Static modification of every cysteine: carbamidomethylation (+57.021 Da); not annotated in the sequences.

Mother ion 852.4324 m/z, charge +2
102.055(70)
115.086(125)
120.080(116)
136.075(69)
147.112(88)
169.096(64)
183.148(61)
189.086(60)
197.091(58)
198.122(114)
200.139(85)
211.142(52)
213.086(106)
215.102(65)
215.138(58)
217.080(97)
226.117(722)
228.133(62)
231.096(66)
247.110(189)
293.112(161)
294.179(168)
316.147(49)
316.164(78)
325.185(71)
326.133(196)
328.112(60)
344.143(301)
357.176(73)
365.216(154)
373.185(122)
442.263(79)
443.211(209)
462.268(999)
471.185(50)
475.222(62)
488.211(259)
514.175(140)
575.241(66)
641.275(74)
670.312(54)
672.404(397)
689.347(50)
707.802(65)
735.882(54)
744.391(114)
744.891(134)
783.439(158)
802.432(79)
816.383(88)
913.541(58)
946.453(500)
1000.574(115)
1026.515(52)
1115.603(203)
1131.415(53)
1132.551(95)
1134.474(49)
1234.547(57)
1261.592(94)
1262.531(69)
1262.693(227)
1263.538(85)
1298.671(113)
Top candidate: DTPQFDSIQPIPAFK, confident
Matched intensity: 40% | Bonds covered: 9 of 14 | From protein: Amine oxidase (LOC116296883, A0A6P8HWT9) | Location: 357-371 | Specificity: one end was not made by the enzyme | Order not shown by the fragments: D1-T2, P3-F5, I8-Q9, P10-I11
Ion assignments:
y1 147.112
y2 294.179
y3 365.216
y4 462.268
y6 672.404
y8 913.541
y9 1000.574
y10 1115.603
y13 2+ 744.391
b2 217.080
y7-NH3 783.439
y13-NH3 2+ 735.882
a2 189.086
int DSI 316.147
int PAF 316.164
int PQF 373.185
int PQFD 488.211
int PQFDS 575.241
F immonium 120.080
y13 2+ M+1 744.891

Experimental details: The sample was obtained from Actinia fragacea. Sample details: extract: SDT buffer protein extract, trypsin digest. Proteins were digested with trypsin. The measurements used Q Exactive HF as the mass spectrometer and HCD for fragmentation.